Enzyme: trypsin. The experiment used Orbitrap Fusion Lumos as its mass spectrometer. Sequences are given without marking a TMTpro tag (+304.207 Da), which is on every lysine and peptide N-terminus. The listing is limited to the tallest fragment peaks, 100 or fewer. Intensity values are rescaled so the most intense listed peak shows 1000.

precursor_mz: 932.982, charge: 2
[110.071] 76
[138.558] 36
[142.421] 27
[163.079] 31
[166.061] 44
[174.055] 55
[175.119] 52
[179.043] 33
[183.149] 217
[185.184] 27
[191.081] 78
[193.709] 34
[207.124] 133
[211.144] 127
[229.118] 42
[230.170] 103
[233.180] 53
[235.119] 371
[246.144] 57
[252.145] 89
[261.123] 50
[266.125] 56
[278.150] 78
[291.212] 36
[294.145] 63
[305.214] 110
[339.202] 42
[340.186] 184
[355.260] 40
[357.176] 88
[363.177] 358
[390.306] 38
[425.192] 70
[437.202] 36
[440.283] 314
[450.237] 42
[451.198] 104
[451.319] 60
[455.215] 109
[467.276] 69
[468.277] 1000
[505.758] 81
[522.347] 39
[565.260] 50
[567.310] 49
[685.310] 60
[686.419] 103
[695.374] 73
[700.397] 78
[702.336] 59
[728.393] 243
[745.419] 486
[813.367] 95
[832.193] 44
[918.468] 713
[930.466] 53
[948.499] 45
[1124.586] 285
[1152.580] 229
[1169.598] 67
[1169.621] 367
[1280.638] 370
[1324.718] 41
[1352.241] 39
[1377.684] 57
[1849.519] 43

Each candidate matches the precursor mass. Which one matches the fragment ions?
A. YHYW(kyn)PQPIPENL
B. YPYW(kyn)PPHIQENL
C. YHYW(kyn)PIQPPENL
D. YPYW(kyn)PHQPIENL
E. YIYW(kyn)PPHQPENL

D - YPYW(kyn)PHQPIENL. Totals of matched b and y ions: 3 for A, 4 for B, 2 for C, 7 for D and 2 for E.

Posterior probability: 0.90
Fragment assignments: 246.144 [y2] | 468.277 [b1] | 728.393 [b3] | 918.468 [b4] | 1152.580 [b6] | 1280.638 [b7] | 1377.684 [b8] | 229.118 [y2-NH3] | 357.176 [y3-H2O] | 567.310 [y5-H2O] | 695.374 [y6-H2O] | 930.466 [y8-NH3] | 440.283 [a1] | 700.397 [a3] | 1124.586 [a6] | 183.149 [int. PI-CO] | 207.124 [int. PH-CO] | 211.144 [int. PI] | 235.119 [int. PH] | 261.123 [int. PY] | 266.125 [int. HQ] | 339.202 [int. QPI] | 340.186 [int. PIE] | 363.177 [int. PHQ] | 425.192 [int. W(kyn)PH] | 451.198 [int. PYW(kyn)] | 685.310 [int. PYW(kyn)PH] | 813.367 [int. PYW(kyn)PHQ] | 110.071 [imm H] | 305.214 [whole tag]